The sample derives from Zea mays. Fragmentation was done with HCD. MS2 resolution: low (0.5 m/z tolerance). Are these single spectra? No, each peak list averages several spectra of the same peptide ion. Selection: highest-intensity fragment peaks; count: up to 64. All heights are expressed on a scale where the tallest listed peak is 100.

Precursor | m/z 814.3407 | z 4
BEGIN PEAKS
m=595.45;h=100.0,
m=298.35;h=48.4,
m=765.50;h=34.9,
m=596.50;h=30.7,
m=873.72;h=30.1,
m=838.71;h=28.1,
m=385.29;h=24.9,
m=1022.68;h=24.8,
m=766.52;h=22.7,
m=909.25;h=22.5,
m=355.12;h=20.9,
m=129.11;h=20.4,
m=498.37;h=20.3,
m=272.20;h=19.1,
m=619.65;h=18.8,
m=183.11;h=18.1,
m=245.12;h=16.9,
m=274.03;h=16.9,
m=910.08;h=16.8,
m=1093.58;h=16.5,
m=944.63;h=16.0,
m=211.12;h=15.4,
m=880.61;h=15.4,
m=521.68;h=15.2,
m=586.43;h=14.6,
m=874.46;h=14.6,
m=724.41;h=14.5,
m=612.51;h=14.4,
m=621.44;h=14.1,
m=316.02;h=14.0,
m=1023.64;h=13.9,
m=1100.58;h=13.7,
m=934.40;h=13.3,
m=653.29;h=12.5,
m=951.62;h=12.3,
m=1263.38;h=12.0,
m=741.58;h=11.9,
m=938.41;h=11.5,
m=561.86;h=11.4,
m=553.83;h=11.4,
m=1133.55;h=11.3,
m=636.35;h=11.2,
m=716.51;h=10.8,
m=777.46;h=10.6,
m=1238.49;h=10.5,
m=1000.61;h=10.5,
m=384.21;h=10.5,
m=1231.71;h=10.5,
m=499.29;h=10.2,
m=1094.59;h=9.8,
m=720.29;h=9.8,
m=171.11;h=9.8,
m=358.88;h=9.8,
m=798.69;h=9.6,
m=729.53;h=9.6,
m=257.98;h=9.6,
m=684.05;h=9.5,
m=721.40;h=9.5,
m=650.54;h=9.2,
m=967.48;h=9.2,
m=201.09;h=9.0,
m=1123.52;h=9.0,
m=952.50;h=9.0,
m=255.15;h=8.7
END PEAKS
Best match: SGEEKS(ph)S(ph)EEDEAAAGEEEHAAADGLPILPR - 80%; or S(ph)GEEKSS(ph)EEDEAAAGEEEHAAADGLPILPR - 10%; or S(ph)GEEKS(ph)SEEDEAAAGEEEHAAADGLPILPR - 5%
Too few site-determining ions to place the modification firmly.
Ions assigned, assuming the first: y2-NH3+ at 255.15, y2+ at 272.20, b3+ at 274.03, y5++ at 298.35, b7-H3PO4++ at 384.21, y3+ at 385.29, y4+ at 498.37, y5+ at 595.45, y5+ 13C at 596.50, b10++ at 619.65, y7+ at 765.50, y17++ at 873.72, y8+ at 880.61, y18++ at 909.25, y19++ at 944.63, y9+ at 951.62, y9+ 13C at 952.50, y10+ at 1022.68, y10+ 13C at 1023.64, y11+ at 1093.58, y11+ 13C at 1094.59, b10+ at 1238.49